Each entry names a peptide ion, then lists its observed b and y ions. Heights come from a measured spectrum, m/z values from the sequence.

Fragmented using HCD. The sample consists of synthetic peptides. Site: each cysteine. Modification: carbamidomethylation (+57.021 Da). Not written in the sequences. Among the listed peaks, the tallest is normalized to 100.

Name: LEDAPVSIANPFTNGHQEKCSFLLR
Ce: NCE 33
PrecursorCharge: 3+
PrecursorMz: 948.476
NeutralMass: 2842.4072
          m/z    intensidad    asignación
-----------------------------------------
      175.119            27            y1
      243.134            43            b2
      288.203             7            y2
      358.161            82            b3
      401.287            10            y3
      429.198            15            b4
      526.251             8            b5
      548.355             4            y4
      625.319             4            b6
      635.388            11            y5
      659.340             5       y10(2+)
      687.851             4       y11(2+)
      744.872             5       y12(2+)
      795.418            34            y6
      868.930             7       y14(2+)
      917.457           100       y15(2+)
      923.513            18            y7
      974.478            24       y16(2+)
     1009.997            29       y17(2+)
     1010.515            38           b10
     1052.556            25            y8
     1066.539             9       y18(2+)
     1110.055            28       y19(2+)
     1159.589             5       y20(2+)
     1180.614            23            y9
     1208.115            28       y21(2+)
     1301.148             5       y23(2+)
     1317.673            13           y10
     1374.695            17           y11
     1488.738            11           y12
     1589.785             9           y13
     1736.854             5           y14
     1833.906            18           y15
//

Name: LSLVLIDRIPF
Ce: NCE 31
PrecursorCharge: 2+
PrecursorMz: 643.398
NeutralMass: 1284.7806
          m/z    intensidad    asignación
-----------------------------------------
      201.123            21            b2
      263.139            68            y2
      314.207            22            b3
      376.223             2            y3
      413.276            17            b4
      526.360             5            b5
      532.324            11            y4
      647.351            32            y5
      760.435            61            y6
      873.519           100            y7
      910.572            28            b8
      972.588            39            y8
     1023.656            25            b9
     1085.672            10            y9
     1172.704             7           y10
//

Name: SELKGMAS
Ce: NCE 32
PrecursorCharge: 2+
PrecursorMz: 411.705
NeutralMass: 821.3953
          m/z    intensidad    asignación
-----------------------------------------
      106.050            97            y1
      177.087            33            y2
      217.082           100            b2
      330.166            10            b3
      458.261             7            b4
      493.244            46            y5
      515.282            25            b5
      606.328            61            y6
      646.323            24            b6
      717.360             8            b7
//

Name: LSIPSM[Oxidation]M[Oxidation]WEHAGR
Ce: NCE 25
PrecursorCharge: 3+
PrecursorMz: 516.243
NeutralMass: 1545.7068
          m/z    intensidad    asignación
-----------------------------------------
      201.123             7            b2
      303.178             1            y3
      440.236             2            y4
      525.218             2        y8(2+)
      568.734             5        y9(2+)
      569.279             1            y5
      617.261           100       y10(2+)
      673.803            10       y11(2+)
      717.319             6       y12(2+)
//

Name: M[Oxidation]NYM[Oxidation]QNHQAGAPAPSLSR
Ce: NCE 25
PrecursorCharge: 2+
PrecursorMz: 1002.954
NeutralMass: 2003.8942
          m/z    intensidad    asignación
-----------------------------------------
      175.119            10            y1
      262.151            11            y2
      375.235             6            y3
      559.320            53            y5
      727.410           100            y7
      790.884             9       y15(2+)
      798.447            11            y8
      814.286             7            b6
      855.468            45            y9
      872.415            18       y16(2+)
      926.505            37           y10
      951.345            18            b7
     1054.564            40           y11
     1079.403            22            b8
     1150.440            26            b9
     1191.623            21           y12
     1207.462            11           b10
     1278.499            52           b11
     1305.666             9           y13
     1433.724             9           y14
     1446.589            24           b13
//

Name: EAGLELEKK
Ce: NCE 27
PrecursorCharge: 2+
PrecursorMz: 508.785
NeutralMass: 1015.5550
          m/z    intensidad    asignación
-----------------------------------------
      147.113            39            y1
      201.087            40            b2
      258.108            20            b3
      275.208           100            y2
      323.692             4        y5(2+)
      371.193             6            b4
      380.234            12        y6(2+)
      404.250            22            y3
      408.745            89        y7(2+)
      444.263            66        y8(2+)
      517.334            55            y4
      613.319             4            b6
      646.377            66            y5
      742.362             6            b7
      759.461             9            y6
      816.483            67            y7
      870.457             6            b8
      887.520             7            y8
//

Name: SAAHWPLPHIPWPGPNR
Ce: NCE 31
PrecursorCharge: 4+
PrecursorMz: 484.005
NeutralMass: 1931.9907
          m/z    intensidad    asignación
-----------------------------------------
      159.076             7            b2
      175.119            16            y1
      193.611            12        y3(2+)
      270.648            52        y5(2+)
      289.162             7            y2
      325.656             6        b6(2+)
      333.172             1        b9(3+)
      367.172            15            b4
      370.866             2       b10(3+)
      382.198             2        b7(2+)
      386.215            80            y3
      403.217             2       b11(3+)
      412.214             1        y7(2+)
      430.724             6        b8(2+)
      443.236            91            y4
      465.244             4       b12(3+)
      499.254            66        b9(2+)
      537.286             1        y9(2+)
      540.289           100            y5
      553.252            22            b5
      555.796            40       b10(2+)
      585.812             2       y10(2+)
      604.322            21       b11(2+)
      650.305             8            b6
      697.362            22       b12(2+)
      763.389            19            b7
      823.421            12            y7
      860.441             6            b8
      936.505             1            y8
      997.500             9            b9
     1110.584            15           b10
//

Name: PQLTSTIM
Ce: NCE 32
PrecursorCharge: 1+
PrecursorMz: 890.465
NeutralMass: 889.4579
          m/z    intensidad    asignación
-----------------------------------------
      226.119           100            b2
      263.142             3            y2
      339.203            61            b3
      440.250            27            b4
      527.282             7            b5
      628.330             9            b6
      741.414             5            b7
//

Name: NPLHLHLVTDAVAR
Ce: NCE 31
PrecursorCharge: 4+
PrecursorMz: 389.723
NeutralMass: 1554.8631
          m/z    intensidad    asignación
-----------------------------------------
      173.116             4        y3(2+)
      175.119            34            y1
      212.103             3            b2
      246.156           100            y2
      266.148             2        y5(2+)
      288.169             1        b5(2+)
      325.187             5            b3
      345.224            39            y3
      356.698            17        b6(2+)
      413.240            20        b7(2+)
      416.262            14            y4
      462.246             3            b4
      462.774             7        b8(2+)
      513.298             1        b9(2+)
      531.289             6            y5
      570.812            13       b10(2+)
      575.330             4            b5
      632.336             3            y6
      712.389            14            b6
      825.473             5            b7
      924.541             2            b8
//

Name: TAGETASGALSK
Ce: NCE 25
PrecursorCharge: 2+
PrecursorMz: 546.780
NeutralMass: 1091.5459
          m/z    intensidad    asignación
-----------------------------------------
      147.113             2            y1
      173.092            59            b2
      230.114            11            b3
      234.145             6            y2
      347.229             3            y3
      359.156            18            b4
      367.706             2        y8(2+)
      418.266             1            y4
      460.204             4            b5
      460.738             3       y10(2+)
      475.287             7            y5
      496.256             6       y11(2+)
      531.241             3            b6
      562.320            20            y6
      633.357            24            y7
      734.404            50            y8
      859.416             2           b10
      863.447             9            y9
      920.468           100           y10
      991.505             4           y11
//

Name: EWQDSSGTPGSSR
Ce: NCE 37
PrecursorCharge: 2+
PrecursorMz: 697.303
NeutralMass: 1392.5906
          m/z    intensidad    asignación
-----------------------------------------
      175.119            13            y1
      262.151             6            y2
      316.129             9            b2
      349.183             4            y3
      406.204             8            y4
      444.188             1            b3
      503.257           100            y5
      604.305            13            y6
      661.326            61            y7
      748.358            41            y8
      835.390            65            y9
      950.417            56           y10
     1078.476            30           y11
//

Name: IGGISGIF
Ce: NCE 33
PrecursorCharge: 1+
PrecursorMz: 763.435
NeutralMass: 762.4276
          m/z    intensidad    asignación
-----------------------------------------
      166.086             7            y1
      171.113            13            b2
      228.134            70            b3
      279.170            10            y2
      341.218            19            b4
      423.224             6            y4
      428.250            23            b5
      485.272           100            b6
      598.356            19            b7
//

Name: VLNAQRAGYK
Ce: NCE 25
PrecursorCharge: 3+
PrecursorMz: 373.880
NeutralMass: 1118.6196
          m/z    intensidad    asignación
-----------------------------------------
      147.113             9            y1
      213.160             9            b2
      310.176             1            y2
      361.701             4        y6(2+)
      367.198             1            y3
      397.219            16        y7(2+)
      438.235             1            y4
      454.241           100        y8(2+)
      510.783            67        y9(2+)
      594.336             3            y5
      722.394             7            y6
      793.432             7            y7
      907.474             2            y8
//